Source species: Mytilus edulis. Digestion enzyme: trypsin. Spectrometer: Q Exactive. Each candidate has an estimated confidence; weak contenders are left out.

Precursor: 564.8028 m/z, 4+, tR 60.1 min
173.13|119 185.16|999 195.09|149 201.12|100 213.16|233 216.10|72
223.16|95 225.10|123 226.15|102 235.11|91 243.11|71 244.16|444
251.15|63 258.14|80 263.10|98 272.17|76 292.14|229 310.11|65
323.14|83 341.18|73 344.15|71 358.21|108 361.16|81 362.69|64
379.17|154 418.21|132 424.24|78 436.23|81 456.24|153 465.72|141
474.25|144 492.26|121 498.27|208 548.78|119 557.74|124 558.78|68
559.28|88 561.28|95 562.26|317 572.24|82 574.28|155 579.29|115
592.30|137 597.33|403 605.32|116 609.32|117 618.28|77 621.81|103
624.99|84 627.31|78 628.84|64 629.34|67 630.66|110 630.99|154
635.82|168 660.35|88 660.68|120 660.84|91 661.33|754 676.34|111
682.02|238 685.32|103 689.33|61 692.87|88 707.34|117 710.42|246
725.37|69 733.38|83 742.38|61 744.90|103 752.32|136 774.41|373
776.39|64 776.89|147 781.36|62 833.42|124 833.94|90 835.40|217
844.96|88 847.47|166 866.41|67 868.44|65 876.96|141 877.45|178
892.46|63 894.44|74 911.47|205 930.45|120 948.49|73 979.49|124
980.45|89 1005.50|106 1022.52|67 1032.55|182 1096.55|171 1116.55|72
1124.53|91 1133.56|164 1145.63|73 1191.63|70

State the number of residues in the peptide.
It has 21 residues.

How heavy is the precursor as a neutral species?
M = (m/z − 1.00728) × 4 = 2255.182 Da.

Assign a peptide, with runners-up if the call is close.
VIPGHSLSQQLGQHIVGM(ox)NPK (firm, 99%)

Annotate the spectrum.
{"185.16": "a_2", "661.33": "y_6", "244.16": "y_2", "597.33": "y_6-CH4SO", "774.41": "y_7", "562.26": "y_5", "710.42": "y_7-CH4SO", "682.02": "y_19+++", "213.16": "b_2", "292.14": "internal PGH", "498.27": "y_5-CH4SO", "911.47": "y_8", "1032.55": "y_10-CH4SO", "877.45": "y_16++ isotope", "1096.55": "y_10", "847.47": "y_8-CH4SO", "379.17": "internal PGHS", "630.99": "y_17+++ isotope", "456.24": "y_8++", "776.89": "y_14++", "876.96": "y_16++", "492.26": "internal PGHSL", "548.78": "y_10++", "605.32": "y_11++", "579.29": "internal PGHSLS", "630.66": "y_17+++", "358.21": "y_3", "744.90": "y_14-CH4SO++", "226.15": "y_2-H2O", "660.84": "y_12-NH3++", "844.96": "y_16-CH4SO++", "323.14": "internal GQH", "733.38": "y_13++", "436.23": "internal LGQH", "424.24": "y_8-CH4SO++", "341.18": "y_3-NH3", "1145.63": "y_11-CH4SO", "344.15": "internal SQQ", "1022.52": "y_19++", "868.44": "y_16-NH3++"}

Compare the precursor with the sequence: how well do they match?
Theoretical m/z = 564.8034, thus error = -1.1 ppm.

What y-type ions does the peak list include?
y2, y3, y5, y6, y7, y8, y10, y11, y13, y14, y16, y17 and y19.

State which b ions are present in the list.
b2.